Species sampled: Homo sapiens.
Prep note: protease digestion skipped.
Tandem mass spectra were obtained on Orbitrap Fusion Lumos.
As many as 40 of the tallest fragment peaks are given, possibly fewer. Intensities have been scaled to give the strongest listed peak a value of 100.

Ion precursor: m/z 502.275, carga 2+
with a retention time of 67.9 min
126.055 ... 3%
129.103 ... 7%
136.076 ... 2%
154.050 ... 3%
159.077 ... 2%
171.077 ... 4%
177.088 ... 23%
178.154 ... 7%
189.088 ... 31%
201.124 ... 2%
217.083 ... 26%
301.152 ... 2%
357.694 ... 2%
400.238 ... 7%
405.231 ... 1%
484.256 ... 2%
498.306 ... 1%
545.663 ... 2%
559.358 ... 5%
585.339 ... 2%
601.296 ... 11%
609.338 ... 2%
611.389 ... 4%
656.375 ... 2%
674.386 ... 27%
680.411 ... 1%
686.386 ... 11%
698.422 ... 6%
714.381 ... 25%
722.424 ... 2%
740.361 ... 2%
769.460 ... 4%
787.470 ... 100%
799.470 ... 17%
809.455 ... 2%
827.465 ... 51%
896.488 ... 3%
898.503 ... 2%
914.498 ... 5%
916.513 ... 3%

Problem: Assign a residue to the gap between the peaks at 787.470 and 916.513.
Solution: The difference is 129.043, which corresponds to glutamate (E), residue mass 129.043.

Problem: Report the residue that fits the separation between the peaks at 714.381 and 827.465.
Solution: The difference is 113.084, which corresponds to leucine or isoleucine (L/I), residue mass 113.084.

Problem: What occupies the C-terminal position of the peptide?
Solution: Alanine (A)

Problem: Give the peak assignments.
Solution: 177.088 y2, 559.358 y5, 674.386 y6, 787.470 y7, 916.513 y8, 217.083 b2, 601.296 b5, 301.152 b5(2+), 714.381 b6, 357.694 b6(2+), 827.465 b7, 914.498 b8, 159.077 y2-H2O, 656.375 y6-H2O, 769.460 y7-H2O, 898.503 y8-H2O, 809.455 b7-H2O, 405.231 b7-H2O(2+), 896.488 b8-H2O, 189.088 a2, 686.386 a6, 799.470 a7, 201.124 internal LS, 498.306 internal LDRL

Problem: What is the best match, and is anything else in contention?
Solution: SELDRLLSA
P(correct): 0.99

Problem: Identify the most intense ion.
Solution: m/z 787.470 is labelled y7, which refers to the last 7 residues (LDRLLSA), charge 1+.

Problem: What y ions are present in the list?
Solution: y2, y5, y6, y7 and y8.

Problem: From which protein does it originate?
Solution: Pleckstrin homology domain-containing family M member 2 (PLEKHM2, Q8IWE5), residues 956 to 964.